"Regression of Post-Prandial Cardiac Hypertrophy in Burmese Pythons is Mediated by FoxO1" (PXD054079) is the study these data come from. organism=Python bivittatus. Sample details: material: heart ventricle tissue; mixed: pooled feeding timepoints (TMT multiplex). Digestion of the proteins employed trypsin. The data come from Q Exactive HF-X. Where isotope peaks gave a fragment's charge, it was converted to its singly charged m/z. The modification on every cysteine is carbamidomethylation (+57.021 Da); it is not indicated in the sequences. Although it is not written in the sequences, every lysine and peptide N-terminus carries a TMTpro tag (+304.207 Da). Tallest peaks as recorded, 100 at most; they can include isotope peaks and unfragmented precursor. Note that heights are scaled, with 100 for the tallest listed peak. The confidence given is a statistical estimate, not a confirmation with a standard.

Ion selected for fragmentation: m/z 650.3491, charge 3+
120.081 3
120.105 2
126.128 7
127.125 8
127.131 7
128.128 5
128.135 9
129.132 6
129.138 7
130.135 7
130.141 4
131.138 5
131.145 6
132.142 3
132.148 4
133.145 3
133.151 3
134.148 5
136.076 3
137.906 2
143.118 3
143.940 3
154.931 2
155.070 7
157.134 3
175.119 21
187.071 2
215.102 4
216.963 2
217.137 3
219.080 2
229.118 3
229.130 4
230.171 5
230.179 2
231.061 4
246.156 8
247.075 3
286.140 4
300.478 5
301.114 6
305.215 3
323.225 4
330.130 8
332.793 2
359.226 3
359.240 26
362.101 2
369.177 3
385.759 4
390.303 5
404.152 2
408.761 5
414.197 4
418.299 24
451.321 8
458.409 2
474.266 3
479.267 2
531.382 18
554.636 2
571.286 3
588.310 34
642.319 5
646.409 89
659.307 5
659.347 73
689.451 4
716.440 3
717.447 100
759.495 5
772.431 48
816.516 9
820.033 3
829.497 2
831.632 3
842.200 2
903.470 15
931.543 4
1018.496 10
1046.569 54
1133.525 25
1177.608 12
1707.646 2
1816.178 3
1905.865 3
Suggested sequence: LLDAVDDMLANDIAR
Reliability: 0.99
Alternatives: none close
Theoretical neutral mass: 1948.0260 Da
Precursor mass error: -0.3 ppm
Explained intensity: 86%
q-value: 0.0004
Protein match: EH domain-containing protein 1 (LOC103063843, A0A9F2R9T6)
Protein's organism: Python bivittatus
Precursor neutral mass: 1948.025 Da
Identified fragments: [(175.12, "y1 +R"), (246.16, "y2 +A"), (359.24, "y3 +I"), (474.27, "y4 +D"), (588.31, "y5 +N"), (659.35, "y6 +A"), (772.43, "y7 +L"), (903.47, "y8 +M"), (1018.50, "y9 +D"), (1133.53, "y10 +D"), (418.30, "b1 +L"), (531.38, "b2 +L"), (646.41, "b3 +D"), (717.45, "b4 +A"), (816.52, "b5 +V"), (931.54, "b6 +D"), (1046.57, "b7 +D"), (1177.61, "b8 +M"), (229.13, "y2-NH3"), (571.29, "y5-NH3"), (642.32, "y6-NH3"), (390.30, "a1"), (689.45, "a4"), (187.07, "internal DA"), (215.10, "internal VD"), (219.08, "internal DM-CO"), (229.12, "internal LD"), (231.06, "internal DD"), (247.08, "internal DM"), (286.14, "internal DAV"), (301.11, "internal AND"), (330.13, "internal VDD"), (362.10, "internal DDM"), (414.20, "internal LAND"), (305.22, "tag ion"), (126.13, "reporter"), (127.13, "reporter"), (127.13, "reporter"), (128.13, "reporter"), (128.14, "reporter"), (129.13, "reporter"), (129.14, "reporter"), (130.14, "reporter"), (130.14, "reporter"), (131.14, "reporter"), (131.15, "reporter"), (132.14, "reporter"), (132.15, "reporter"), (133.15, "reporter"), (133.15, "reporter"), (134.15, "reporter")]